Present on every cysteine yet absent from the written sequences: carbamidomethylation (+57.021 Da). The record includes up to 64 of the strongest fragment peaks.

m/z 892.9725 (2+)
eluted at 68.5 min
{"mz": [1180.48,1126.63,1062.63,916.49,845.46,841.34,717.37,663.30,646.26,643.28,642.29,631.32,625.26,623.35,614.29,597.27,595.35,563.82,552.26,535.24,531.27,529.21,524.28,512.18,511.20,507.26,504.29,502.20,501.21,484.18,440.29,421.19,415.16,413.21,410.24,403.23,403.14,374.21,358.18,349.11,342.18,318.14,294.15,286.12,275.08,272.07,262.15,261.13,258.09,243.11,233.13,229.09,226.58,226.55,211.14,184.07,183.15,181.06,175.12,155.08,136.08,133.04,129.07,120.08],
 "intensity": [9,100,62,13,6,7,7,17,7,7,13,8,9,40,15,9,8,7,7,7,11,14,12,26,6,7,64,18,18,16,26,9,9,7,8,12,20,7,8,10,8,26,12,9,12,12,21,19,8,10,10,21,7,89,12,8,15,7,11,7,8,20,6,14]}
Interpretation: NNGPYIPIAQNVPIM[Oxidation]K
Reliability: 90%
Calculated monoisotopic mass: 1783.9291 Da
Error: +0.8 ppm
From protein: Indolepyruvate oxidoreductase subunit IorA (Ferpe_0303, H9UAA1)
Organism: Fervidobacterium pennivorans
Order taken from the database: P4-I6, P7-I8, Q10-V12, P13-I14, M15-K16
Peak identities:
136.08 imm. Y
229.09 b2
286.12 b3
294.15 y2
318.14 internal GPY
342.18 internal QNV
358.18 internal PIM[Oxidation]
374.21 internal PYI
410.24 internal PIAQ
440.29 y4-CH4SO
504.29 y4
524.28 internal PIAQN
529.21 b5-NH3
563.82 y10^2+
623.35 internal PIAQNV
642.29 b6-NH3
845.46 y7
916.49 y8
1062.63 y10-CH4SO
1126.63 y10

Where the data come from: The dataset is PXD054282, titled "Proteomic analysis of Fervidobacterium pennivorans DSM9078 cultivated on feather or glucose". Organism of origin: Fervidobacterium pennivorans DSM 9078. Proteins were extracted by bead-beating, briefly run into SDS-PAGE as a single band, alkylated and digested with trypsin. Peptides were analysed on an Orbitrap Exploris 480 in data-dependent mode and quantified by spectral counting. Proteolytic enzyme: trypsin. Mass spectrometer: Orbitrap Exploris 480.